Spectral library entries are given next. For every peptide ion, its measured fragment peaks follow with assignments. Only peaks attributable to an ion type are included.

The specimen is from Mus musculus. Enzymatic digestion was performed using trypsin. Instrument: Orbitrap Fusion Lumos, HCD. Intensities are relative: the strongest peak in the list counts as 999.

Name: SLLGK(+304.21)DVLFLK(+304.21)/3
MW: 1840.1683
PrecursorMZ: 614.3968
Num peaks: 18
120.081 282 immonium F
173.129 462 a2
201.124 315 b2
305.215 320 tag ion
314.209 60 b3
393.757 57 b5-NH3++
451.321 999 y1
459.783 94 b6++
564.405 676 y2
603.416 182 int. LGK(+304.21)
605.359 570 int. GK(+304.21)D
704.429 126 int. GK(+304.21)DV
711.474 768 y3
718.443 359 int. LGK(+304.21)D
764.493 109 y8++
824.558 564 y4
918.560 137 b6
1038.656 60 y6
Probability: 0.99